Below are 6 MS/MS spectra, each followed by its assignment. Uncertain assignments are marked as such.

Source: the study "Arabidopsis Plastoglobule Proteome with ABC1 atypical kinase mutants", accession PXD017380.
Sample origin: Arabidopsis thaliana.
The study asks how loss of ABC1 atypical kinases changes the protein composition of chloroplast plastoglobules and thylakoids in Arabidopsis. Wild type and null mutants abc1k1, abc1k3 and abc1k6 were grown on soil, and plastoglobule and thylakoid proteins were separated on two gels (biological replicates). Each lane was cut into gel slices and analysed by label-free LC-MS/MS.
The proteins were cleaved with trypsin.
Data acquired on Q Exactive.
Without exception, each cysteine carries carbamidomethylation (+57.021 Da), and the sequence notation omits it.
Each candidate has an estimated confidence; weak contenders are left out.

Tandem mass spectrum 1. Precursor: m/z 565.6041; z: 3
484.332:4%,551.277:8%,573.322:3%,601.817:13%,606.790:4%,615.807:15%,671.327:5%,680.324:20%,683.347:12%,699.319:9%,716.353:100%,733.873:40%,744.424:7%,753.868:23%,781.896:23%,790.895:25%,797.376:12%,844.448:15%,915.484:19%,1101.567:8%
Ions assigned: 551.28 y9²⁺, 615.81 y10²⁺, 671.33 y11-H2O²⁺, 680.32 y11²⁺, 699.32 y6-NH3, 716.35 y6, 753.87 y12²⁺, 797.38 y13²⁺, 844.45 y7, 915.48 y8, 1101.57 y9
Top candidate: TSFEEWAKP(+15.99)GHFSR
Assignment confidence: more likely than not, 65%
Lower-ranked matches: TSFEEWAKPGH(+15.99)FSR, less likely, 5%
Same sequence; the site is what is uncertain.

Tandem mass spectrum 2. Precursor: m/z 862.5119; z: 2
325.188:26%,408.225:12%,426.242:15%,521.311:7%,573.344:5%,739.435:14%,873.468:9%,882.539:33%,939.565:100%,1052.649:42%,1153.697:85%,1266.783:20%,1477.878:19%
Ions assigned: 325.19 internal PNI, 882.54 y8, 939.57 y9, 1052.65 y10, 1153.70 y11, 1266.78 y12, 1477.88 y14
Top candidate: FVPNITIGPLVVDALR
Assignment confidence: highly likely, 90%
Mods: none
Elemental formula: C81H134N20O21
Share of listed intensity explained: 84%
Cleavages seen: 6 of 15
Organism: Arabidopsis thaliana
Order taken from the database: F1-V2, P3-N4, P9-R16

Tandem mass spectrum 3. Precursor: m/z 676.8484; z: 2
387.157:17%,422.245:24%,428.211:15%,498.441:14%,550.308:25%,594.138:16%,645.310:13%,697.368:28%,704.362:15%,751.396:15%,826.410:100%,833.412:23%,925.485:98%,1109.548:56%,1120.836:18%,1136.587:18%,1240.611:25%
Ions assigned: 422.25 y3, 428.21 b4, 550.31 y5, 697.37 y6, 826.41 y7, 925.49 y8
Top candidate: LDAQVEFGAFQK
Assignment confidence: highly likely, 90%
Mods: none
Elemental formula: C62H93N15O19
Share of listed intensity explained: 56%
Cleavages seen: 5 of 11
Organism: Arabidopsis thaliana
Order taken from the database: L1-Q4, G8-A9, F10-K12

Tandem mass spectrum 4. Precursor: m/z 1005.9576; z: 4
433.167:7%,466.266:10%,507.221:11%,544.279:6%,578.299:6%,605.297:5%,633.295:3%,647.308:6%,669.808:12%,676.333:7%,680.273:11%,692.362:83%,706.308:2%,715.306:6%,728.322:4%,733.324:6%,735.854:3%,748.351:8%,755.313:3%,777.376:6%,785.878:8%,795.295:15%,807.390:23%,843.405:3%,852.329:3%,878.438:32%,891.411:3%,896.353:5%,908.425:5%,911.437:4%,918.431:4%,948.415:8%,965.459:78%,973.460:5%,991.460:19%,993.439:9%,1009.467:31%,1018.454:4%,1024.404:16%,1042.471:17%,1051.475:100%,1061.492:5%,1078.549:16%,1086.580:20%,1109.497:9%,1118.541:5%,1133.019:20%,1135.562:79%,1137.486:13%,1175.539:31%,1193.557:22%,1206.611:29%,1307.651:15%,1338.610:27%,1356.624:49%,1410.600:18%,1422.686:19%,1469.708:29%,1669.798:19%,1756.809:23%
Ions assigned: 466.27 y4, 578.30 b5, 647.31 b6-H2O, 680.27 internal PGDYGW(+3.99), 692.36 y6, 807.39 y7, 878.44 y8, 891.41 b8-NH3, 908.43 b8, 948.42 y9-NH3, 965.46 y9, 991.46 b9-H2O, 1009.47 b9, 1042.47 y20-H2O²⁺, 1051.48 y20²⁺, 1078.55 y10, 1118.54 y11-NH3, 1133.02 y21²⁺, 1135.56 y11, 1175.54 b11-H2O, 1193.56 b11, 1206.61 y12, 1307.65 y13, 1338.61 b12-H2O, 1356.62 b12, 1422.69 y14, 1469.71 b13, 1669.80 y16, 1756.81 b16
Top candidate: YLGPFSENTPSYLTGEYPGDYGW(+3.99)DTAGLSADPETFAK
Assignment confidence: highly likely, 85%
Mods: oxidation to kynurenine on W23
Elemental formula: C183H254N40O63
Share of listed intensity explained: 78%
Cleavages seen: 19 of 36
Order taken from the database: Y1-F5, S6-N8, P10-S11, T14-E16, P18-Y21, G22-W23, P32-E33, T34-K37

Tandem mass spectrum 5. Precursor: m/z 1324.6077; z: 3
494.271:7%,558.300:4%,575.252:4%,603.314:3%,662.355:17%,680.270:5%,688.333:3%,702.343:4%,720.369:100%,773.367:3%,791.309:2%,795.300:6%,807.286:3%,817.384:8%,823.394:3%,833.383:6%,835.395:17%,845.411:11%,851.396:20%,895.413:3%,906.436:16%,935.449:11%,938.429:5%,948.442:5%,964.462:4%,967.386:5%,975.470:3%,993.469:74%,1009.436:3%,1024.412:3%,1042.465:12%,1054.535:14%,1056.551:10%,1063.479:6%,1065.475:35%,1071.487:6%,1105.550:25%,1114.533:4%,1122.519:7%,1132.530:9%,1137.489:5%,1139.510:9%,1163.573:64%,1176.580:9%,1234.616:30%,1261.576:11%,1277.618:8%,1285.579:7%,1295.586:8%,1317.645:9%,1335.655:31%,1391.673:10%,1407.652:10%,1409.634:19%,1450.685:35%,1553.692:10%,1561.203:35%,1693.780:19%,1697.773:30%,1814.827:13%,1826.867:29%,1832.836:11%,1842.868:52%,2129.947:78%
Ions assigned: 494.27 y4, 680.27 internal PGDYGW(+3.99), 720.37 y6, 817.38 y7-H2O, 833.38 b8-H2O, 835.40 y7, 851.40 b8, 906.44 y8, 948.44 b9, 975.47 y9-H2O, 993.47 y9, 1065.48 y20²⁺, 1114.53 b11-H2O, 1132.53 b11, 1163.57 y11, 1234.62 y12, 1295.59 b12, 1317.65 y13-H2O, 1335.66 y13, 1450.69 y14, 1561.20 y29²⁺, 1697.77 y16, 1842.87 b17, 2129.95 y20
Top candidate: YLGPFSGEPPSYLTGEFPGDYGW(+3.99)DTAGLSADPETFAR
Assignment confidence: less likely, 35%

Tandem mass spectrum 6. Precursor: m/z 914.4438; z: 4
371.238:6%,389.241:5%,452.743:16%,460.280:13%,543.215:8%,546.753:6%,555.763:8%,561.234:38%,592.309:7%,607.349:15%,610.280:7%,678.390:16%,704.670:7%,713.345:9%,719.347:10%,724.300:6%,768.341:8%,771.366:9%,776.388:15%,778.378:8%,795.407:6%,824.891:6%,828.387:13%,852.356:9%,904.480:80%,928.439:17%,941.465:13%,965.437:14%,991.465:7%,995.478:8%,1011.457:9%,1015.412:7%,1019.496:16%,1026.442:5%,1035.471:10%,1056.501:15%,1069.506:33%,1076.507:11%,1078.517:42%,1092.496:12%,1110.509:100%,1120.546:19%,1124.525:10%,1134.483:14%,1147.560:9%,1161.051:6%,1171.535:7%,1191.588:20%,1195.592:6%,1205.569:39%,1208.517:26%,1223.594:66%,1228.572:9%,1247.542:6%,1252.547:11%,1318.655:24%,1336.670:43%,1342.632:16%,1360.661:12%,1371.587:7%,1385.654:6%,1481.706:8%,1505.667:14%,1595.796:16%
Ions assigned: no ion series assigned
Top candidate: no peptide assigned